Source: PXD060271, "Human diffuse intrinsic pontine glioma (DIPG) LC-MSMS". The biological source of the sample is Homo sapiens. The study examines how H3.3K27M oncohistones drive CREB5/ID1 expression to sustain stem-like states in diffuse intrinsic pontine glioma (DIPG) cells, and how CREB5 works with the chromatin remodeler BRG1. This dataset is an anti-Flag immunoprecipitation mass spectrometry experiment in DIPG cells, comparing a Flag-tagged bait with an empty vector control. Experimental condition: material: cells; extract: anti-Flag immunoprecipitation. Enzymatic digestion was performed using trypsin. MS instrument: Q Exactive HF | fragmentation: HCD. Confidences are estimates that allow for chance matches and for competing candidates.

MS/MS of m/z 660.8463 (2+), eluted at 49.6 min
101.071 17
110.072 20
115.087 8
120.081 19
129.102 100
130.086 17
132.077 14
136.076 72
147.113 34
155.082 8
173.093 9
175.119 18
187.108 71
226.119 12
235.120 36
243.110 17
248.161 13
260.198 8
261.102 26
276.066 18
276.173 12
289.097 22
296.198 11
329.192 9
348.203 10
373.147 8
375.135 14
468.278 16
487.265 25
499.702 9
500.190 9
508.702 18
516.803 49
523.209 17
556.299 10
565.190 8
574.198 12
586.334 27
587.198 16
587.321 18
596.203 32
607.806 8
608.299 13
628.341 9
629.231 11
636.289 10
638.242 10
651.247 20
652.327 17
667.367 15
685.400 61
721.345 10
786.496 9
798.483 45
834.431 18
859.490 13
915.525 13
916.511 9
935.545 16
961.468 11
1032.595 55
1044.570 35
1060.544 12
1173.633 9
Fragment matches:
| m/z | ion |
|---|---|
| 110.072 | imm(H) |
| 175.119 | y1 |
| 261.102 | a2 |
| 289.097 | b2 |
| 329.192 | y3 |
| 348.203 | int(PHI) |
| 468.278 | y9^2+ |
| 487.265 | y5 |
| 516.803 | y10^2+ |
| 523.209 | b4 |
| 586.334 | y6 |
| 608.299 | a5 |
| 636.289 | b5 |
| 685.400 | y7 |
| 798.483 | y8 |
| 834.431 | b7 |
| 935.545 | y9 |
| 1032.595 | y10 |
Proposed sequence: NC[Propionamide]PHIVVGTPGR (prob. 75%)